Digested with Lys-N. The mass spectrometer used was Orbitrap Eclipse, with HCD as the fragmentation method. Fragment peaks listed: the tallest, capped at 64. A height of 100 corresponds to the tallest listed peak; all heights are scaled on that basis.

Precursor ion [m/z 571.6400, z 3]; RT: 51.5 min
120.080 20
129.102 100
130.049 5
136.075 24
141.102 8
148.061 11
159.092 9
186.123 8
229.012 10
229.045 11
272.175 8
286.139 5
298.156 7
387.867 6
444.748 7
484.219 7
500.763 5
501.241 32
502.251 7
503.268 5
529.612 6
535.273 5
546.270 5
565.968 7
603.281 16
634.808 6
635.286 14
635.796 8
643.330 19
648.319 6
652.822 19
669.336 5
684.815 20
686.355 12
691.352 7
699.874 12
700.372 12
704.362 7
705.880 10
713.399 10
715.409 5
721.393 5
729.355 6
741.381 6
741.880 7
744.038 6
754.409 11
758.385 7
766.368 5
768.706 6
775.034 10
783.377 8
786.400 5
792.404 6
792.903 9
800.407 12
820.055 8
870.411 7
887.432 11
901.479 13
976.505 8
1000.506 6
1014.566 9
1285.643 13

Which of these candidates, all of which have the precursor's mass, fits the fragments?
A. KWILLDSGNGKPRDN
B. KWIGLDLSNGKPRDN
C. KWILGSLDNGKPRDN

Result: B, KWIGLDLSNGKPRDN. Matched b and y ion counts: 7 for A, 11 for B and 7 for C.

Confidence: 0.99
Peak identities: 159.092 (immonium W), 286.139 (internal GLD), 298.156 (b2-NH3), 484.219 (y4-NH3), 500.763 (y9 2+), 501.241 (y4), 565.968 (prec-NH3 3+), 634.808 (y12-NH3 2+), 643.330 (y12 2+), 669.336 (y6-NH3), 686.355 (y6), 691.352 (y13-NH3 2+), 699.874 (y13 2+), 700.372 (y13 2+ isotope), 713.399 (b6), 783.377 (y7-NH3), 792.903 (y14 2+), 800.407 (y7), 870.411 (y8-NH3), 887.432 (y8), 1000.506 (y9), 1285.643 (y12)